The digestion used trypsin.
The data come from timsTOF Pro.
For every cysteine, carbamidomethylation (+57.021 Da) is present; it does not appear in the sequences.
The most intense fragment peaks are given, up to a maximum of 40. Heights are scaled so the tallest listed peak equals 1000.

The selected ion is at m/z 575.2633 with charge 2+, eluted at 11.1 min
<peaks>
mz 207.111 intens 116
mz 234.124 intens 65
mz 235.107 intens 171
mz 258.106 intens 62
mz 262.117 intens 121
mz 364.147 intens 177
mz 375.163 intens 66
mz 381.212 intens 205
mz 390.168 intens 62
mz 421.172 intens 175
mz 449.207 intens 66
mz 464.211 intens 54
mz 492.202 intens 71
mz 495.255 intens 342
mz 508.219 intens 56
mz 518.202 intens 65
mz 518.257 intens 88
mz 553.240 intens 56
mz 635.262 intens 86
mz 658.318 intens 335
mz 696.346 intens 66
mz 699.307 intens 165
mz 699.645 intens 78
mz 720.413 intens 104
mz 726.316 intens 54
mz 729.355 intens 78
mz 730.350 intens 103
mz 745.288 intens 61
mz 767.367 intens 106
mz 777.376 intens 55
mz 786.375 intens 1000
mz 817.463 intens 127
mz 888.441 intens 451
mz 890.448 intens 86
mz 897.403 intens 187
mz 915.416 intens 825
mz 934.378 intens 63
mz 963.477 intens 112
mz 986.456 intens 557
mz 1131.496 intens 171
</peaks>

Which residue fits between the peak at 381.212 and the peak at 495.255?
Measured gap 114.043 versus residue mass 114.043: a match to asparagine (N).

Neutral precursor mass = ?
The m/z less the proton mass (1.00728), all multiplied by 2, is 1148.512 Da.

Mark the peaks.
- 207.11: a2
- 234.12: int. NF-CO
- 235.11: b2
- 258.11: int. AEG
- 262.12: int. NF
- 364.15: b3
- 381.21: y3
- 421.17: b4
- 449.21: y8-H2O(2+)
- 464.21: a5
- 492.20: b5
- 495.26: y4
- 658.32: y5
- 729.36: y6
- 786.38: y7
- 897.40: y8-H2O
- 915.42: y8
- 986.46: y9

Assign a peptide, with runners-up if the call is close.
#1 YAEGAYNFSK: 0.99

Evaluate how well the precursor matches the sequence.
m/z (calc) = 575.2642; error = -1.6 ppm.

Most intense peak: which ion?
The signal at m/z 786.375 is annotated y7: the last 7 residues (GAYNFSK), charge 1+.

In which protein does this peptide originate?
Serine/threonine-protein kinase AKL1 (AKL1, P38080), residues 331 to 340.